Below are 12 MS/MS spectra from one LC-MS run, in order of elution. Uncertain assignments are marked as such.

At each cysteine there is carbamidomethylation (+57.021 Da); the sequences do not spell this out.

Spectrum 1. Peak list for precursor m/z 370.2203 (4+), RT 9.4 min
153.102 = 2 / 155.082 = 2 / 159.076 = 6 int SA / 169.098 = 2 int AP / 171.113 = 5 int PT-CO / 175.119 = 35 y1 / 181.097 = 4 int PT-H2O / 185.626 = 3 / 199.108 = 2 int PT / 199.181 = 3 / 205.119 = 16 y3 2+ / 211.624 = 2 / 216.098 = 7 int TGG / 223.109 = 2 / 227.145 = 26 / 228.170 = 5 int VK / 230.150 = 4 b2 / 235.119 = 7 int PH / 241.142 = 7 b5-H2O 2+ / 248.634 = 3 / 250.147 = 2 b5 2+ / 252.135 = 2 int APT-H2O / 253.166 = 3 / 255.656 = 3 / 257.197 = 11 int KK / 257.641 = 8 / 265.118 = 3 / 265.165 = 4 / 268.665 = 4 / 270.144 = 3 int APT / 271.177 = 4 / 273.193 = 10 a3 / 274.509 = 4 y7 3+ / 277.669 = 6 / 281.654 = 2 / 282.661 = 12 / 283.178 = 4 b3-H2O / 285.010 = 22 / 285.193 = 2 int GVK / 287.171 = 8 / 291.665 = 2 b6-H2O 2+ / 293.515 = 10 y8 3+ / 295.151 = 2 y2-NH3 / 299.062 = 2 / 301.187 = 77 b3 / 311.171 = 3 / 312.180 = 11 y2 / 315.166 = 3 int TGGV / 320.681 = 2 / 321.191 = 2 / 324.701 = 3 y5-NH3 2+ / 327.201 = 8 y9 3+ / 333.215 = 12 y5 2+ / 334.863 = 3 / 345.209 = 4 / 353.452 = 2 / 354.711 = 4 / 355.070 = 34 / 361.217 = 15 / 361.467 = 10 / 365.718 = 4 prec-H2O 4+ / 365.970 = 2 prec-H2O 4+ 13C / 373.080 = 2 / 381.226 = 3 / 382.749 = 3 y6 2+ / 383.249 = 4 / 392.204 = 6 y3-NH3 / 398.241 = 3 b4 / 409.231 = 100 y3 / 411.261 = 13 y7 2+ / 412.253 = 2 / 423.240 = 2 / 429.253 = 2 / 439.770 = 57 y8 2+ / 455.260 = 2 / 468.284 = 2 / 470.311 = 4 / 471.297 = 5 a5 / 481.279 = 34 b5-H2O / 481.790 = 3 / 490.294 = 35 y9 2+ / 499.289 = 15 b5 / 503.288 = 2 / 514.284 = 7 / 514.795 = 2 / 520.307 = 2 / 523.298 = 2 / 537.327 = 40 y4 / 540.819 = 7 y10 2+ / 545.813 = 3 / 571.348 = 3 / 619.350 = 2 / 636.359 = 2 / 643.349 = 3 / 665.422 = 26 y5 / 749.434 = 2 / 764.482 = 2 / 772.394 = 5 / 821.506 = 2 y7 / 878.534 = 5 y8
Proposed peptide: K[+14.0157]SAPTTGGVKKPHR
Probability: 0.85
Chemical formula: C64H112N22O18

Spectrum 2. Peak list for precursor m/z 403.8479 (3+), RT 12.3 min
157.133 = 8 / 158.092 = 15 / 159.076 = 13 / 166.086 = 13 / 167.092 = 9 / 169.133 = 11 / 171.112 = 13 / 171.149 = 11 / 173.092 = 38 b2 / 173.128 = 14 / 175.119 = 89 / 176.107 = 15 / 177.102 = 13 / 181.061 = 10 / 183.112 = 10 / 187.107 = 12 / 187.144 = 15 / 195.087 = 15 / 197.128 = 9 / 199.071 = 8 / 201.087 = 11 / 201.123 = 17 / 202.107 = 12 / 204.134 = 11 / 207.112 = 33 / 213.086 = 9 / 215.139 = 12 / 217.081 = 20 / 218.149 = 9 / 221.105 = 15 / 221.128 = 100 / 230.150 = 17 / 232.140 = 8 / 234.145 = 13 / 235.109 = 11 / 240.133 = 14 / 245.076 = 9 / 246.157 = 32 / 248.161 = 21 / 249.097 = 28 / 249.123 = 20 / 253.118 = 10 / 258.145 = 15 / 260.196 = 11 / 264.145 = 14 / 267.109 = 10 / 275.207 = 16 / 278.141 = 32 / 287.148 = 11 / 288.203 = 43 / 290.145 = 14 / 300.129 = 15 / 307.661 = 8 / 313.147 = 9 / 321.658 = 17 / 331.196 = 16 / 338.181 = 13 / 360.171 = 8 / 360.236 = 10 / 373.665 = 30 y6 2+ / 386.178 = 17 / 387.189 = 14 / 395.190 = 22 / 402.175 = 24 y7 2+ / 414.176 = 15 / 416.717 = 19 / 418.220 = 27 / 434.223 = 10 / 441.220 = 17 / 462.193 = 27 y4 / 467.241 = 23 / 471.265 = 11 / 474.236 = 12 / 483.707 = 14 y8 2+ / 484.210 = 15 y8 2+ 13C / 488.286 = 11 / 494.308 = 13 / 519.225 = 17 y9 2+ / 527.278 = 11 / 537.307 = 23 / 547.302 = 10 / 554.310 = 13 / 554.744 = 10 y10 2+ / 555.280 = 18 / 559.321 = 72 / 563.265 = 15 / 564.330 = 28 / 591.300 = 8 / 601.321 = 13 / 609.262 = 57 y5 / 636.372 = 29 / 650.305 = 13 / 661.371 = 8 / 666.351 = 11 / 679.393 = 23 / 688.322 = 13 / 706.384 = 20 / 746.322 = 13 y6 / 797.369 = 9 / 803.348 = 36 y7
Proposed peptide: TAAYGHFGRDD
Probability: 0.90
Chemical formula: C52H72N16O18
Peptide ends: one end was not made by the enzyme

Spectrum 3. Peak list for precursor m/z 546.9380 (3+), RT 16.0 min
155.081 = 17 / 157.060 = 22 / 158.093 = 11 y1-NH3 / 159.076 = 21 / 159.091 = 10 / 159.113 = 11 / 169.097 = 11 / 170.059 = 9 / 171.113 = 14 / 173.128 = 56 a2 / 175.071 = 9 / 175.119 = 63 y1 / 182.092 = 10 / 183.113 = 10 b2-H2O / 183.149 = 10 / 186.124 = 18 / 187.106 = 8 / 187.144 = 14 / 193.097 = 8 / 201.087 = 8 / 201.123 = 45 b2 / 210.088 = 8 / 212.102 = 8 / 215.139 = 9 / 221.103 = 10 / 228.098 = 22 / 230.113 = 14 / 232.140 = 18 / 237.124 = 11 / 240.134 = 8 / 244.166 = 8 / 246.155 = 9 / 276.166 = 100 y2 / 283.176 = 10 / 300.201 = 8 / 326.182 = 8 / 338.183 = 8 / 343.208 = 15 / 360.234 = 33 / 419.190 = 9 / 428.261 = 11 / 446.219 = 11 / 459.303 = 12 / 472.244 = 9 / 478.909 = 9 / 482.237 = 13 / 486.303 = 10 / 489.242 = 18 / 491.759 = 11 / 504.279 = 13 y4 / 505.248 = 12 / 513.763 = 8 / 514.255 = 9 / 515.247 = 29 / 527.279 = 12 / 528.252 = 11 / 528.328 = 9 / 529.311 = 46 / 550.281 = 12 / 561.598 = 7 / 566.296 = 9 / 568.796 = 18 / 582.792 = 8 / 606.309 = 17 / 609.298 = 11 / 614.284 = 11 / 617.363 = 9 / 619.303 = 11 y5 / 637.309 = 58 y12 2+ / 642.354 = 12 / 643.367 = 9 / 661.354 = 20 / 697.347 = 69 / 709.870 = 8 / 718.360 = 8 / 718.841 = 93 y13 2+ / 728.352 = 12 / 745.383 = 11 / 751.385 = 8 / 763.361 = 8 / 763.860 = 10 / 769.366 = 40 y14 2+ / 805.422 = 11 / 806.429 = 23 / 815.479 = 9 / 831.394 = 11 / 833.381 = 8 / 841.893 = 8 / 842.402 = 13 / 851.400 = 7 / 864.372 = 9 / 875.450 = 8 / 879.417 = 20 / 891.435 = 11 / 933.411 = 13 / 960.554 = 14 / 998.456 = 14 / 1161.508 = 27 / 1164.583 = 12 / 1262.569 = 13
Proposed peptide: VTYGSARAPDDLDTR picked at isotope +2
Probability: 0.99
Chemical formula: C68H109N21O26

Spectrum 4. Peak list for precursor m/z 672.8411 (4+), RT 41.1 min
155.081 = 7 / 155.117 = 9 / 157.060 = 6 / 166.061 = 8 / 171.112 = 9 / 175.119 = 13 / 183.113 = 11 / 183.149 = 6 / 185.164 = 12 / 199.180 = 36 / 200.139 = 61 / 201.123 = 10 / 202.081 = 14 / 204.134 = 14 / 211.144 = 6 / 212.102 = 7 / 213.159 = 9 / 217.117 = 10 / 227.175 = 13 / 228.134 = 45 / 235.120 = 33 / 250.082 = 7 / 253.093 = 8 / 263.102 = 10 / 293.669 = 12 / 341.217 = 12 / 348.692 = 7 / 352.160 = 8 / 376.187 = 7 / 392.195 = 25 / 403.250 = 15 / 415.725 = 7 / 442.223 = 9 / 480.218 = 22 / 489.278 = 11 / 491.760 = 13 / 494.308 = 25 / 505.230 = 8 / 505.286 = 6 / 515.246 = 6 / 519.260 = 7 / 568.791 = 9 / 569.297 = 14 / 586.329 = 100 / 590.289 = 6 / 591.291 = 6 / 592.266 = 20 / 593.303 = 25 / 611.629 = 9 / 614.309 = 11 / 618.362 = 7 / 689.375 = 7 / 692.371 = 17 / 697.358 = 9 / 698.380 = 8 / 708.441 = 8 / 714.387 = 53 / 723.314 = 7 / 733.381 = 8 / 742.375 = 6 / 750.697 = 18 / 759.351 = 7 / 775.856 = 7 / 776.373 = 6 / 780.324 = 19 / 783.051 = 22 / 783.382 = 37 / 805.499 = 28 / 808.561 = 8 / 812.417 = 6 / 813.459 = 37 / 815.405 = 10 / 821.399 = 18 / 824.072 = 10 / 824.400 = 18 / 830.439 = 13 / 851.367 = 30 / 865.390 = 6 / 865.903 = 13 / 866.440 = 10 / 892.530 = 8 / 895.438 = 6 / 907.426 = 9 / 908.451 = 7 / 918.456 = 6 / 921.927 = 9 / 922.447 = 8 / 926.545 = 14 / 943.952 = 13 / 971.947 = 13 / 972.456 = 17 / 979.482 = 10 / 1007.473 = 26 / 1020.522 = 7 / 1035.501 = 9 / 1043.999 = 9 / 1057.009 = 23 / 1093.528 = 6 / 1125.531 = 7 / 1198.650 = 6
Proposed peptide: unassigned

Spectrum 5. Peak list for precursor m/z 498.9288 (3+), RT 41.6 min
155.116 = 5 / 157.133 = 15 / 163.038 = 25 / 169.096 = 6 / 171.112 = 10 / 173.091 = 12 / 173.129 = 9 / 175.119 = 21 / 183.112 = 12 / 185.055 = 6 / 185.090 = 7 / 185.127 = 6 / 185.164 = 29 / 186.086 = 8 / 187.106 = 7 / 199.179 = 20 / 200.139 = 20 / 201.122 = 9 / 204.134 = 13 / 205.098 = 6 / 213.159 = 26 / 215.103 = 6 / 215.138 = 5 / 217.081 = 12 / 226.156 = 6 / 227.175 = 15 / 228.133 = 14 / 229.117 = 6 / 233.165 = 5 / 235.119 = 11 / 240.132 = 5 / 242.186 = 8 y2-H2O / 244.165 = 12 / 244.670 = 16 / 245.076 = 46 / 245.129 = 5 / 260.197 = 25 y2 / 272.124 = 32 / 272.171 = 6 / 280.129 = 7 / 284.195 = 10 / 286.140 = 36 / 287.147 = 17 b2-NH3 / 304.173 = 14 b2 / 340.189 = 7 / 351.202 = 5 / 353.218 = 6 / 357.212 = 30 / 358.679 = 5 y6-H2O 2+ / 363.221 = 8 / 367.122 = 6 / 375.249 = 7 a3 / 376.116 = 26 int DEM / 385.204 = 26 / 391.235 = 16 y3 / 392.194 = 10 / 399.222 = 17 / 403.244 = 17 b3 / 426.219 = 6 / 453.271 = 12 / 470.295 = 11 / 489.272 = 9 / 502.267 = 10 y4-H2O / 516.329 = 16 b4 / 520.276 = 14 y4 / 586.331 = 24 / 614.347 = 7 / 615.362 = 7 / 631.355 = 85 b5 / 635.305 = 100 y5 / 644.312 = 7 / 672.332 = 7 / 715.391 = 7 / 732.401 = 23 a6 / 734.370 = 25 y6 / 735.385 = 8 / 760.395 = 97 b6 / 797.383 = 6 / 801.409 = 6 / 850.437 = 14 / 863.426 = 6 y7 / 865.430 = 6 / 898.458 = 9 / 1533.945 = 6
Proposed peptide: FRVLDEVDEMLK picked at isotope +1
Probability: 0.99
Chemical formula: C66H108N16O21S

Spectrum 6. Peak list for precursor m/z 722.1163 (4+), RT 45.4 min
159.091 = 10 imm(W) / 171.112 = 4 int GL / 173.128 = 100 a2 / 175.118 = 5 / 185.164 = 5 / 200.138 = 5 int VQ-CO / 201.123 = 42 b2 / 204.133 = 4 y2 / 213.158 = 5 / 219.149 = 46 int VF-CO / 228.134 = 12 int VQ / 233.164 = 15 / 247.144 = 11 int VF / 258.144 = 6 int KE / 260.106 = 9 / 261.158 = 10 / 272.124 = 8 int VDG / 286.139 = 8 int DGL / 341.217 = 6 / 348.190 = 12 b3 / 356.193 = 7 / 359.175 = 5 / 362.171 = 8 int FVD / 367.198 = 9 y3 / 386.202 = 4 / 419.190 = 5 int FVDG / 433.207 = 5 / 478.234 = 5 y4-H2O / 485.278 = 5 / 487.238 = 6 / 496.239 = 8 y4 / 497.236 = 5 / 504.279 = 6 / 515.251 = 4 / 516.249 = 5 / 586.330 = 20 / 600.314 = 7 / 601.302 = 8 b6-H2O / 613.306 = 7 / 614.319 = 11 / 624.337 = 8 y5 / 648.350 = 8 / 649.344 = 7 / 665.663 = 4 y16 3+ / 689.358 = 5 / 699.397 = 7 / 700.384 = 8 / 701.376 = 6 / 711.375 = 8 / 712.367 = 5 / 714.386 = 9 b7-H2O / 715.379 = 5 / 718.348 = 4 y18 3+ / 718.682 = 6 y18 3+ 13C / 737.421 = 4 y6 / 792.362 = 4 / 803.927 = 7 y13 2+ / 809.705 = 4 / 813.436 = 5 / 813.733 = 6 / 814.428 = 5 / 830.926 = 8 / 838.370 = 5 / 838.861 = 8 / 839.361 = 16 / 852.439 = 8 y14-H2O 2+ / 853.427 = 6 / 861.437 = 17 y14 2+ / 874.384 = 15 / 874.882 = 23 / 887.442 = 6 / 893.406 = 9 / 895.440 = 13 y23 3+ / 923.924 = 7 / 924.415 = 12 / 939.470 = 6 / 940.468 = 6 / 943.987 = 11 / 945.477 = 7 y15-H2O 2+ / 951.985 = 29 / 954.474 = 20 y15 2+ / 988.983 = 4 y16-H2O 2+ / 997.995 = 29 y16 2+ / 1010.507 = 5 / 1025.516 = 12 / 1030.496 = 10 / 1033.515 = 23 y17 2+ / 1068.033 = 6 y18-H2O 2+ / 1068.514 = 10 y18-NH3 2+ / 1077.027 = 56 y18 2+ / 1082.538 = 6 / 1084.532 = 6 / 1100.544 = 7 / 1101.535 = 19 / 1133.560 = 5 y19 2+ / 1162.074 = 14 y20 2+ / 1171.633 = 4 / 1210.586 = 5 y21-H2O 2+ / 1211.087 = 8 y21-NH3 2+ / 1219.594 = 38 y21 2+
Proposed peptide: TVFVDGLSASWDEDRVQELLKEYGK picked at isotope +1
Probability: 0.99
Chemical formula: C129H198N32O43

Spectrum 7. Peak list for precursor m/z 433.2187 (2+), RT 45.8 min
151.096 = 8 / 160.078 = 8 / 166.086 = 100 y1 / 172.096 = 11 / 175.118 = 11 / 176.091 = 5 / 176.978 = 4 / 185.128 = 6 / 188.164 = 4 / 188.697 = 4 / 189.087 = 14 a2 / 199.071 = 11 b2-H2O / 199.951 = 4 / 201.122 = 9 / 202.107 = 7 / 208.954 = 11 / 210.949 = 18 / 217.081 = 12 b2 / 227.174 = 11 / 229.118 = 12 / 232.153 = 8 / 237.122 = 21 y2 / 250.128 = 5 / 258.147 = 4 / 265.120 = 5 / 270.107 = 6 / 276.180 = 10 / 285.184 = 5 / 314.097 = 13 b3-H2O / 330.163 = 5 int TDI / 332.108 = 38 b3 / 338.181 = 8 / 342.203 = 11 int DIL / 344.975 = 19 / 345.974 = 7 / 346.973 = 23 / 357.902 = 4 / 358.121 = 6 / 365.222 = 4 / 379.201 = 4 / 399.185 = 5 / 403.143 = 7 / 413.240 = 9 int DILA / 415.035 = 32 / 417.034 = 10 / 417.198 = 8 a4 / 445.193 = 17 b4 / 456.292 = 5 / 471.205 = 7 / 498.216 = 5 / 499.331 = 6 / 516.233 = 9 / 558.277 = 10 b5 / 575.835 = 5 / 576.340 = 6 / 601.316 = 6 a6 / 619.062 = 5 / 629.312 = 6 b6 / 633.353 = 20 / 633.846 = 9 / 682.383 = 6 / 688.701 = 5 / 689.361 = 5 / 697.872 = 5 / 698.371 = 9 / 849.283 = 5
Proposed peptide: DTDILAAF
Probability: 0.99
Chemical formula: C39H60N8O14
Peptide ends: one end was not made by the enzyme

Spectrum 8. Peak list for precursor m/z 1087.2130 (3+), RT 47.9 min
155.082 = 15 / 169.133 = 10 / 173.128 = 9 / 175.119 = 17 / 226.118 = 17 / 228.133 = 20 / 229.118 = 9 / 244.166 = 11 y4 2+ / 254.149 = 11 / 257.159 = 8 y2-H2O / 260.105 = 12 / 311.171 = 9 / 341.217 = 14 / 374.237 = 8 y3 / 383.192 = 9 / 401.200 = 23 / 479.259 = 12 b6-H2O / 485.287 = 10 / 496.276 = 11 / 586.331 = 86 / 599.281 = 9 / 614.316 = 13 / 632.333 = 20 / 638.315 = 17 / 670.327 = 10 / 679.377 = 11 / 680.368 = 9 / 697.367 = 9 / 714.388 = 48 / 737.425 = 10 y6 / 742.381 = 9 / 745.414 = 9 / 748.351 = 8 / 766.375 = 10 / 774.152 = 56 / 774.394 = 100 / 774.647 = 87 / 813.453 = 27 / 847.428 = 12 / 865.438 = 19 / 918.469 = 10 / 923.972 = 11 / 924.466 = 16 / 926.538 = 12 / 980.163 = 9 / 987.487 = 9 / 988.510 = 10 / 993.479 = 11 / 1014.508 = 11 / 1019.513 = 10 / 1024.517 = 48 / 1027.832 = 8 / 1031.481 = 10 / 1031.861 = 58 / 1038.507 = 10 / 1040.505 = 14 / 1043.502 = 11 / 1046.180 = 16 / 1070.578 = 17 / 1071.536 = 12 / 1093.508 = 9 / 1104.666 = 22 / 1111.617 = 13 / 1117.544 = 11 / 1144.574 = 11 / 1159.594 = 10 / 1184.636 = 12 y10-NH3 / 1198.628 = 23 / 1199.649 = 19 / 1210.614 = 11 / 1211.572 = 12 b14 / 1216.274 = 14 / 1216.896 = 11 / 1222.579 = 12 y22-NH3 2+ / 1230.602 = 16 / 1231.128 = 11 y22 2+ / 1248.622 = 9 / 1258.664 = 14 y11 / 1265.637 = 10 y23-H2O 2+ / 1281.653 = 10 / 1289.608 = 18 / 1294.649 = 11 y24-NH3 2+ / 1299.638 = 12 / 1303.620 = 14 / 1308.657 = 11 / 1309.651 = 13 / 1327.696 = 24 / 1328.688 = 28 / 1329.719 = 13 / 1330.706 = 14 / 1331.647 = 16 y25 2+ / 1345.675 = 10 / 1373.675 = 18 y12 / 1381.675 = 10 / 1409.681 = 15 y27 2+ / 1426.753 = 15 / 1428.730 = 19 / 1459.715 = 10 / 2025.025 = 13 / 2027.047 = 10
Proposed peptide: VSPGVGVGGSDLEGIVKDMSDGTYTVSYIVQK picked at isotope +2
Probability: 0.85
Chemical formula: C142H229N35O50S

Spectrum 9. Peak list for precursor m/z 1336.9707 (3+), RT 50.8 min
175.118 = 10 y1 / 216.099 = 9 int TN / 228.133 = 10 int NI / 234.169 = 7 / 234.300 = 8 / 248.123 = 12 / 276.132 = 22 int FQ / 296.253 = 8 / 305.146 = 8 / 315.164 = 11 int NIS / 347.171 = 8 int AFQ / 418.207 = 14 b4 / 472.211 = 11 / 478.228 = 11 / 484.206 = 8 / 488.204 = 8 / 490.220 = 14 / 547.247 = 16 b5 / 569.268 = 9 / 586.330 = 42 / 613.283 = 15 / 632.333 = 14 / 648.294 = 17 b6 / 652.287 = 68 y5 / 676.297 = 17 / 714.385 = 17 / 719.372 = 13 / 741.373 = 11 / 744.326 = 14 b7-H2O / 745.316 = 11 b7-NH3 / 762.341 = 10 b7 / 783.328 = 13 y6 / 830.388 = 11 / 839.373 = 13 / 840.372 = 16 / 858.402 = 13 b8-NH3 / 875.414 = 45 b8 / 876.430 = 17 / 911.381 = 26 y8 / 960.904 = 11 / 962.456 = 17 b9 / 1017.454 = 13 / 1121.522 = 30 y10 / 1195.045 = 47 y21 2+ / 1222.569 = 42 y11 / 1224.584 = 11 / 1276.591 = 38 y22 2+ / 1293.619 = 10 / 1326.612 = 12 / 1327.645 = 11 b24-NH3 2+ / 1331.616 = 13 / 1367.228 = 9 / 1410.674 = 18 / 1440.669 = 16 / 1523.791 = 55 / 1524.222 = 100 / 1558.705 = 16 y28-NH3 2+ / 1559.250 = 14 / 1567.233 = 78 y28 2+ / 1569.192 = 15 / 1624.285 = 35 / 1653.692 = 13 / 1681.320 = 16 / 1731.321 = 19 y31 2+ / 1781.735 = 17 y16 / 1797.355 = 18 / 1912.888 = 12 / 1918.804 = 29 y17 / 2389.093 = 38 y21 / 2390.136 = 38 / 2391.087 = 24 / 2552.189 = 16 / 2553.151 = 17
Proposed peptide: AAFQETNISPANLVYPLFIHEGEEDTPIGAMPGCYR picked at isotope +1
Probability: 0.85
Chemical formula: C179H267N45O56S2

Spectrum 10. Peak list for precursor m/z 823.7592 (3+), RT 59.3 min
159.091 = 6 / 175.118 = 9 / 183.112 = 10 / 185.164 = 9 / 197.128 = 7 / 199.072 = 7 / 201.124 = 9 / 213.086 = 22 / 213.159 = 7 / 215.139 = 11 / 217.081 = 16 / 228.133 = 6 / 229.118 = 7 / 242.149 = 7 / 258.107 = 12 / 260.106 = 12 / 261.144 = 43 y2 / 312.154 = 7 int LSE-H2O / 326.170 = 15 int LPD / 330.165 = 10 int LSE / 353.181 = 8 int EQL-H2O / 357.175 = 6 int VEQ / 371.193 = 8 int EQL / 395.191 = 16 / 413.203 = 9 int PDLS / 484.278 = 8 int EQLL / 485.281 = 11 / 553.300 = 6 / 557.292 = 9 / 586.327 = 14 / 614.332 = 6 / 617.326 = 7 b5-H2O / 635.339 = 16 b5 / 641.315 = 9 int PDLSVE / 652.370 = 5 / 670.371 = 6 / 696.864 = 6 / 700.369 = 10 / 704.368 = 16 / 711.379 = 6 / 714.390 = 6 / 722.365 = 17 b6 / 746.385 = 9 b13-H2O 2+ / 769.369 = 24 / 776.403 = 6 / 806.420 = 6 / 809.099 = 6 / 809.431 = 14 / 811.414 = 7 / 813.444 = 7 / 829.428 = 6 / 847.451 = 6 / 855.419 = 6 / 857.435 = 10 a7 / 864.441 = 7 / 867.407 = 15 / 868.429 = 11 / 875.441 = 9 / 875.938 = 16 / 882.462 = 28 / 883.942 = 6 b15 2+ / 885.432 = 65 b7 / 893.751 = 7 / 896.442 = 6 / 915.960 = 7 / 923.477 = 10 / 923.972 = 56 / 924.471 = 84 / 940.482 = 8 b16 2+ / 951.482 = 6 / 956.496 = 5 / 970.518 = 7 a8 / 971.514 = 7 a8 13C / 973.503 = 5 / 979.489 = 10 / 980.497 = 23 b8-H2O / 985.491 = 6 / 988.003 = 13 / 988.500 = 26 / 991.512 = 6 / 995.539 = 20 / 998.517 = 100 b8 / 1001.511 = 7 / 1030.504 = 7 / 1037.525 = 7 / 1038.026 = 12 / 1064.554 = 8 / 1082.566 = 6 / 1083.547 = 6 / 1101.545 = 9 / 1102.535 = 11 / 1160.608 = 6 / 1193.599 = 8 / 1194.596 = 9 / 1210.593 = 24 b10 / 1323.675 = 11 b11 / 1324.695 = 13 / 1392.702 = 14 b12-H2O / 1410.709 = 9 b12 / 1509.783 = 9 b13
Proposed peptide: KYETLSYLPDLSVEQLLSEIE
Probability: 0.99
Chemical formula: C112H177N23O39
Peptide ends: one end was not made by the enzyme

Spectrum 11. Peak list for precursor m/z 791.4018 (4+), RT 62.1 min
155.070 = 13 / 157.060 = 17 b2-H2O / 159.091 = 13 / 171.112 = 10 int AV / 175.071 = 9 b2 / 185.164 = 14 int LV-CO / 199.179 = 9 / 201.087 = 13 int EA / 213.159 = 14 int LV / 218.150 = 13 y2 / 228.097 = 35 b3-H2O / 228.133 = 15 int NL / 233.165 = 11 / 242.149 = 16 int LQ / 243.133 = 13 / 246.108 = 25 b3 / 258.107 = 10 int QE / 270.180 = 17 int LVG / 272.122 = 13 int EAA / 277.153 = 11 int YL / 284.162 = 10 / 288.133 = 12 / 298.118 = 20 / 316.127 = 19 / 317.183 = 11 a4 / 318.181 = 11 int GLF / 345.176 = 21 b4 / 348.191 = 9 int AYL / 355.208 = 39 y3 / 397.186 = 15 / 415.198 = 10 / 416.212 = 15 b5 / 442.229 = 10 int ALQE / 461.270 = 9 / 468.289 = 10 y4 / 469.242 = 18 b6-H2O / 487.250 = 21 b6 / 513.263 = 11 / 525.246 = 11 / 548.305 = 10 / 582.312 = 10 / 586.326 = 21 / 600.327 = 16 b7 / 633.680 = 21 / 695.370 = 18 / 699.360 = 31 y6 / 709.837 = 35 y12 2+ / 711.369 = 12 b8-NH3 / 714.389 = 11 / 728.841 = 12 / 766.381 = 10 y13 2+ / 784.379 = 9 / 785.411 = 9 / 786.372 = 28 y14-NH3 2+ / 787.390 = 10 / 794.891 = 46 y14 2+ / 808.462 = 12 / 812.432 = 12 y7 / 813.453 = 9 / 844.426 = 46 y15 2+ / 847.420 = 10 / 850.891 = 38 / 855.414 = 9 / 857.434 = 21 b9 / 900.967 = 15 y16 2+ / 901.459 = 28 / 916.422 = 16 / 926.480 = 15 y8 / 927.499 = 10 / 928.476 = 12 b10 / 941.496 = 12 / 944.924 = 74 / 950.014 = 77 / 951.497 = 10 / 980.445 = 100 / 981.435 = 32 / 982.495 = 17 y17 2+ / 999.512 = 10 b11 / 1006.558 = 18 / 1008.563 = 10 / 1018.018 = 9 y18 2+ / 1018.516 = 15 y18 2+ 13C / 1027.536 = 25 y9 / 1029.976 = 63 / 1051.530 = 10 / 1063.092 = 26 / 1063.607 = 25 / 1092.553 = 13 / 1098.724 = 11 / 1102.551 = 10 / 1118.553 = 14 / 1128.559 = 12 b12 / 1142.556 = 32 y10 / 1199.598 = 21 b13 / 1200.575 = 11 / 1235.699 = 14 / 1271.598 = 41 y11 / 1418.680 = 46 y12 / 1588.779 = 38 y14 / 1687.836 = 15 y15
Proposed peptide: SSAVAALQEAAEAYLVGLFEDTNLCAIHAK
Probability: 0.99
Chemical formula: C139H220N36O46S
Peptide ends: one end was not made by the enzyme

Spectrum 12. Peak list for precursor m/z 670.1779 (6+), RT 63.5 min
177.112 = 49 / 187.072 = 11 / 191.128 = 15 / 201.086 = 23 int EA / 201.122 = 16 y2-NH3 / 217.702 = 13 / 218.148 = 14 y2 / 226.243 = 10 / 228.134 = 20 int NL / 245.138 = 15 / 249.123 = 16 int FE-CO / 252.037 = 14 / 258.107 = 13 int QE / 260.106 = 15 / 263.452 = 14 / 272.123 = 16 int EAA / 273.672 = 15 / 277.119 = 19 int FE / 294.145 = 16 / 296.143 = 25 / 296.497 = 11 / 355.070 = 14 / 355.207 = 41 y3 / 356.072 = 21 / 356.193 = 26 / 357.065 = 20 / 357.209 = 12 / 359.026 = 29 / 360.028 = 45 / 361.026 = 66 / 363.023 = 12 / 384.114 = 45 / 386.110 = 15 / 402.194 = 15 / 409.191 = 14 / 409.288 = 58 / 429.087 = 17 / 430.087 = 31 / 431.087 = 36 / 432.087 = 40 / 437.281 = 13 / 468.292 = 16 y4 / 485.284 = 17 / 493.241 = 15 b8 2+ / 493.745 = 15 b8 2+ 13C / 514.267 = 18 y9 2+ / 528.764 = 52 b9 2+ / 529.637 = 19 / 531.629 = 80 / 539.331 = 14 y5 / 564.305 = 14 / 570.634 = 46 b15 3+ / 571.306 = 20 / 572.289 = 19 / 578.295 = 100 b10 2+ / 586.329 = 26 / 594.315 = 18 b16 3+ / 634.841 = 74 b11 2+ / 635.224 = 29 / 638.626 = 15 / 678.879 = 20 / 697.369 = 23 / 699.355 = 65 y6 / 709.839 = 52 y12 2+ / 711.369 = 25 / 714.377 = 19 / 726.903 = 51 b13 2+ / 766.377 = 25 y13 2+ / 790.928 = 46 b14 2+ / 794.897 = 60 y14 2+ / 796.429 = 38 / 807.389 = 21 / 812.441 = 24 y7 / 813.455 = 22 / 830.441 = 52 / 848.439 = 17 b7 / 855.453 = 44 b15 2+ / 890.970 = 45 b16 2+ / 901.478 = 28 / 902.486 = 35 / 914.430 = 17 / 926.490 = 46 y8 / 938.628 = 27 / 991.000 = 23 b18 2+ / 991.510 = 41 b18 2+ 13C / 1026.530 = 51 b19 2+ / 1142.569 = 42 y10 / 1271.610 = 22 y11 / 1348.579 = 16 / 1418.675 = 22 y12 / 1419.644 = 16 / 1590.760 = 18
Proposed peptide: TDLRFQSHAVLALQEAAEAYLVGLFEDTNLCAIHAK picked at isotope +1
Probability: 0.99
Chemical formula: C179H280N48O55S

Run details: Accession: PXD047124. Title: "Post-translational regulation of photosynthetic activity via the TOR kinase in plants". The analysed material came from Nicotiana benthamiana. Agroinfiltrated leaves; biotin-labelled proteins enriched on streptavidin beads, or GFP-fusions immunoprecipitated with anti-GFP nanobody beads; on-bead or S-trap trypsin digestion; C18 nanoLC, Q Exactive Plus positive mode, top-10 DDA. Protein digestion was performed with trypsin. For these spectra the fragmentation method was HCD.